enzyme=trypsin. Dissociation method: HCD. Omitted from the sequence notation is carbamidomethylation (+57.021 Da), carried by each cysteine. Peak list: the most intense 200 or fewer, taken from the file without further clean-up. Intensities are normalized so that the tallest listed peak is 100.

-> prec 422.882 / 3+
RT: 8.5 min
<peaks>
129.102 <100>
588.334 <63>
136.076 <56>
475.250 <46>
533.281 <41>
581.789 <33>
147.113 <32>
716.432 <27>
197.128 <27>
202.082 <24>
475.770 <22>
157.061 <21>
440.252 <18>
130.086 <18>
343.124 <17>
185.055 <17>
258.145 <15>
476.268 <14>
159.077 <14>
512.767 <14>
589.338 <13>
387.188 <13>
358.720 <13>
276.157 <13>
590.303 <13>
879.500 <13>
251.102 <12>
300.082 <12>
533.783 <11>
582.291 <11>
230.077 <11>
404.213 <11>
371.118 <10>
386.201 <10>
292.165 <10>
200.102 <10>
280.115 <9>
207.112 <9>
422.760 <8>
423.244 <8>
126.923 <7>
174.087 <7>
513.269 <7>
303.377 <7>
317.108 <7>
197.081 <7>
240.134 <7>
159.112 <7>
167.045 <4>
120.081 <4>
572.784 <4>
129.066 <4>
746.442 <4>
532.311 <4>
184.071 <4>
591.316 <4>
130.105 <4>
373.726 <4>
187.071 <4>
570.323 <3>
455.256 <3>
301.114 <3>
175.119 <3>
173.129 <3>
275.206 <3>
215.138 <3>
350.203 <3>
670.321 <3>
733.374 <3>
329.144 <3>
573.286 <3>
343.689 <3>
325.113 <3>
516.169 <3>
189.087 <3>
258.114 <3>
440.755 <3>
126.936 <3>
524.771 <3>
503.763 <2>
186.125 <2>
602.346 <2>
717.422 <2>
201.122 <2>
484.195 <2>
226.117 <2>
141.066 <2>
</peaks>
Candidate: SNDAYKLAQEK, 99%
Modified residues: none
Intensity explained: 74%
Bond coverage: 10 of 10
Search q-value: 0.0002
Fragment annotation:
129.102	y1-H2O
130.086	y1-NH3
130.105	y1-H2O 13C
136.076	imm Y
147.113	y1
159.077	internal DA-CO
174.087	a2
184.071	b2-H2O
185.055	b2-NH3
187.071	internal DA
200.102	internal AQ
202.082	b2
230.077	internal ND
258.145	y2-H2O
276.157	y2
292.165	internal YK
300.082	b3-NH3
301.114	internal NDA
317.108	b3
329.144	internal AQE
350.203	y6-NH3++
358.720	y6++
371.118	b4-NH3
386.201	y3-H2O
387.188	y3-NH3
404.213	y3
440.252	y7++
440.755	y7++ 13C
475.250	y4
475.770	y8++
476.268	y8++ 13C
524.771	y9-NH3++
533.281	y9++
533.783	y9++ 13C
570.323	y5-H2O
581.789	y10-NH3++
582.291	y10-NH3++ 13C
588.334	y5
589.338	y5 13C
590.303	y10++
716.432	y6
879.500	y7